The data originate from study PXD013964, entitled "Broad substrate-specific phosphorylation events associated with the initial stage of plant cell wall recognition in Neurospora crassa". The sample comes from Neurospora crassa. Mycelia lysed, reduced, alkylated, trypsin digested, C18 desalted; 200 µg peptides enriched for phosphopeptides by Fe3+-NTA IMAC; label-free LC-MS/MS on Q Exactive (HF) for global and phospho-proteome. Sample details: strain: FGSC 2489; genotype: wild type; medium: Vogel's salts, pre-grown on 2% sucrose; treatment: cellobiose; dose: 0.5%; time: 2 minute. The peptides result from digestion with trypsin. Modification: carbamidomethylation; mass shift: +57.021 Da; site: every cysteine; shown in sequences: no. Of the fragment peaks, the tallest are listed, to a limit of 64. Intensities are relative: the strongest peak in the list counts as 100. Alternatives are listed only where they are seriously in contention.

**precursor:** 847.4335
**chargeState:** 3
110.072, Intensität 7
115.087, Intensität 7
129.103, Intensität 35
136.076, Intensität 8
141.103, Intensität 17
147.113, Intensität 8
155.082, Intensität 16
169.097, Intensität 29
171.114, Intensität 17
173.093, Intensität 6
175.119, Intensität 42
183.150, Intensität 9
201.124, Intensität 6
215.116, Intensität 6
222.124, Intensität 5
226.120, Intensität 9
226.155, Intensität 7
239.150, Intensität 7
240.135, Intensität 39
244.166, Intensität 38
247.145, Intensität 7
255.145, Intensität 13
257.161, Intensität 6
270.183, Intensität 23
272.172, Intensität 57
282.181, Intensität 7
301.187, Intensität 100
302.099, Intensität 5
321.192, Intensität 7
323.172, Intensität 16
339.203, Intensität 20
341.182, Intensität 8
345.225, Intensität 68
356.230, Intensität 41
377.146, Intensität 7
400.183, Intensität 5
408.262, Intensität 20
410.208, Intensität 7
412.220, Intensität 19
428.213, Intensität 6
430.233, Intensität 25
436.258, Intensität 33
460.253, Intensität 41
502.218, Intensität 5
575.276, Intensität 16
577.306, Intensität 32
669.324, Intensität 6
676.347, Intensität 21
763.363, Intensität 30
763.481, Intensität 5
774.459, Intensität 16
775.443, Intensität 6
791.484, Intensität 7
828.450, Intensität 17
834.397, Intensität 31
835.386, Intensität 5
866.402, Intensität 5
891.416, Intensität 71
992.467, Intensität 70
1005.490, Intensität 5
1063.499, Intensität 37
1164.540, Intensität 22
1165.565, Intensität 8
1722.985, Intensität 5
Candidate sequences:
  QKVPAGPIPAATSSATATGASTSSEPR (90%)
Monoisotopic mass: 2539.2878 Da
Bond coverage: 12 of 26
From protein: Mannose-P-dolichol utilization defect 1 protein homolog (NCU08363, Q7SGQ2)
Residues: 257-283
Measured neutral mass: 2539.279 Da
Order taken from the database: Q1-K2, P4-I8, P9-A15, S21-T22, S23-E25
Assignments: 175.12 [y1] | 272.17 [y2] | 575.28 [y5] | 763.36 [y7] | 834.40 [y8] | 891.42 [y9] | 992.47 [y10] | 1063.50 [y11] | 1164.54 [y12] | 257.16 [b2] | 356.23 [b3] | 791.48 [b8] | 255.15 [y2-NH3] | 866.40 [y19-H2O++] | 239.15 [b2-H2O] | 240.14 [b2-NH3] | 339.20 [b3-NH3] | 436.26 [b4-NH3] | 774.46 [b8-NH3] | 763.48 [a8] | 141.10 [internal PA-CO] | 155.08 [internal GP] | 169.10 [internal PA] | 173.09 [internal AT] | 226.12 [internal PAG] | 282.18 [internal IPA] | 323.17 [internal PAGP] | 341.18 [internal PAAT] | 428.21 [internal PAATS]